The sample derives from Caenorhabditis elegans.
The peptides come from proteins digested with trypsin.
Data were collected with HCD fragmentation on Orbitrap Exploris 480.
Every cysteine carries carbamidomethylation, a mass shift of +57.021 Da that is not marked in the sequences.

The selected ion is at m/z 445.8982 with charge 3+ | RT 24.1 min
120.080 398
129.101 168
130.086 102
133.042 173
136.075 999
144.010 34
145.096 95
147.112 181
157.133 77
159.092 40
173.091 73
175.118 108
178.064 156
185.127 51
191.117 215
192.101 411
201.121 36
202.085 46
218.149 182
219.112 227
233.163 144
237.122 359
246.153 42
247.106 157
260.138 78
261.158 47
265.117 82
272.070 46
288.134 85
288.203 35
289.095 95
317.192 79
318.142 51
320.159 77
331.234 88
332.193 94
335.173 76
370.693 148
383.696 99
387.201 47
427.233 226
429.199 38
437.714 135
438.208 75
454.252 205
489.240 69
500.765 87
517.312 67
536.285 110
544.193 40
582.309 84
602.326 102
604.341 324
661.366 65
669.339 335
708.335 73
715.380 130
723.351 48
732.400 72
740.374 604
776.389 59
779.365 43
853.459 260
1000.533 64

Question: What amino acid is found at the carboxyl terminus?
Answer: The residue is arginine (R).

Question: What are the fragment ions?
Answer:
175.118 → y1 +R
246.153 → y2 +A
317.192 → y3 +A
454.252 → y4 +H
582.309 → y5 +Q
669.339 → y6 +S
335.173 → y6 2+
740.374 → y7 +A
370.693 → y7 2+
853.459 → y8 +L
427.233 → y8 2+
1000.533 → y9 +F
500.765 → y9 2+
536.285 → y10 2+ +A
265.117 → b2 +YT
219.112 → y4-NH3 2+
723.351 → y7-NH3
247.106 → b2-H2O
318.142 → b3-H2O
237.122 → a2
145.096 → internal-TA-CO
157.133 → internal-LA-CO
173.091 → internal-TA
185.127 → internal-LA
233.163 → internal-FL-CO
261.158 → internal-FL
320.159 → internal-TAF
332.193 → internal-AFL
120.080 → F immonium
136.075 → Y immonium

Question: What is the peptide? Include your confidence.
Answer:
- YTAFLASQHAAR	99%

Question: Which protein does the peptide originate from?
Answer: Aspartic protease 1 (asp-1, G5EEI4), residues 38 to 49 (other genes whose proteins hold it: 1).

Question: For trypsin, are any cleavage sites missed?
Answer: Count: 0.

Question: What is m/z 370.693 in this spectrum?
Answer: Peak at m/z 370.693, assigned y7 2+: the last 7 residues (ASQHAAR), charge 2+.

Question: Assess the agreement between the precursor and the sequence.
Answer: The deviation from the calculated m/z of 445.8983 is -0.3 ppm.